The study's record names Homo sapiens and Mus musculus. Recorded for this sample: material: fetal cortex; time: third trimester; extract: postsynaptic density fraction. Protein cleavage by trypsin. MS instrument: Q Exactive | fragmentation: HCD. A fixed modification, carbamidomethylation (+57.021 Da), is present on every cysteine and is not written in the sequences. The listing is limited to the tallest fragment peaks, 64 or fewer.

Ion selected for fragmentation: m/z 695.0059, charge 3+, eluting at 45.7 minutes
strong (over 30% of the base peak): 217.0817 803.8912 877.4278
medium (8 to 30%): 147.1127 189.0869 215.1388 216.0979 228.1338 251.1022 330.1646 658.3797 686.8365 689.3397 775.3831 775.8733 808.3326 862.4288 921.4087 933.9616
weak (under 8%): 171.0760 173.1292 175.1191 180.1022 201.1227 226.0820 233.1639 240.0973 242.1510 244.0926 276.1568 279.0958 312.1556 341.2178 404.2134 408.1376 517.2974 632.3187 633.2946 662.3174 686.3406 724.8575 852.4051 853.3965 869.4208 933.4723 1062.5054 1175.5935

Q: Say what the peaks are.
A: 147.1127 y1+ +K, 276.1568 y2+ +E, 404.2134 y3+ +Q, 517.2974 y4+ +L, 724.8575 y12++, 775.3831 y13++ +T, 803.8912 y14++ +G, 877.4278 y15++ +F, 933.9616 y16++ +I, 217.0817 b2+ +SE, 330.1646 b3+ +I, 312.1556 b3-H2O+, 189.0869 a2+, 689.3397 precursor-NH3+++, 173.1292 int(TV-CO), 201.1227 int(TV), 242.1510 int(LQ), 341.2178 int(VLQ)

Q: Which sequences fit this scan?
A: SEIFGTCGEEQKTVLQEK - 0.99

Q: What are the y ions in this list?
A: y1, y2, y3, y4, y12, y13, y14, y15 and y16.

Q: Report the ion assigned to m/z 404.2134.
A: m/z 404.2134 = y3+; the last 3 residues (QEK), charge 1+.

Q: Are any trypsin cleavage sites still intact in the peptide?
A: Total missed: 1 (after K12).

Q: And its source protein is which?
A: Microtubule-actin cross-linking factor 1, isoforms 6/7 (MACF1, O94854, Homo sapiens), residues 1863 to 1880.